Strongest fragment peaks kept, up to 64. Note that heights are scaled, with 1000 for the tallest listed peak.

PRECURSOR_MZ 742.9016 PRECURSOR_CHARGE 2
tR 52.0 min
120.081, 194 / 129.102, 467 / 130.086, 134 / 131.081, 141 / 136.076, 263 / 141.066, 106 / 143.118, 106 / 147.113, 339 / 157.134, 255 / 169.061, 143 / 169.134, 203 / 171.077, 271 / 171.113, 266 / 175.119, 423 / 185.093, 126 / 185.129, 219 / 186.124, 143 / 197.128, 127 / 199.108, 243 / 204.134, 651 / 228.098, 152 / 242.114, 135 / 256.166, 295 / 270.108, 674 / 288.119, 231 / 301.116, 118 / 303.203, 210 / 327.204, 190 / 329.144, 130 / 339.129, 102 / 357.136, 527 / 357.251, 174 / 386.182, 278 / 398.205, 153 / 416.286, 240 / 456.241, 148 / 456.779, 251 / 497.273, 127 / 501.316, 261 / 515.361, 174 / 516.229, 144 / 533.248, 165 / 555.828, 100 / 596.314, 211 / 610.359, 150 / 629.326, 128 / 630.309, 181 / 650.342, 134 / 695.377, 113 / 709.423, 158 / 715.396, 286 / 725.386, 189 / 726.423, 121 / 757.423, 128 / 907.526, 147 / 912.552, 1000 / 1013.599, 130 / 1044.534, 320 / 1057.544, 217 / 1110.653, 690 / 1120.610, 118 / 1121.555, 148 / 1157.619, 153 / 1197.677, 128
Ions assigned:
y1: 147.113
y2: 204.134
y3: 303.203
y4: 416.286
y5: 515.361
y9: 912.552
y9^2: 456.779
y10: 1013.599
y11: 1110.653
y11^2: 555.828
y12: 1197.677
b3: 288.119
y1-H2O: 129.102
y1-NH3: 130.086
y2-H2O: 186.124
b2-H2O: 169.061
b3-H2O: 270.108
b4-H2O: 357.136
int PSNV: 398.205
int PSNVV: 497.273
int PSNVVL: 610.359
Possible peptides: {"[Acetyl]-SGTSPTPSNVVLVGK": "very strong, 99%"}
Modifications: acetylation on the N-terminus
Molecular formula: C64H109N17O23
Mass error: +0.3 ppm
Matched intensity: 45%
Measured neutral mass: 1483.789 Da

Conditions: Digestion of the proteins employed trypsin. Fragmentation by HCD; spectra measured on Orbitrap Exploris 480.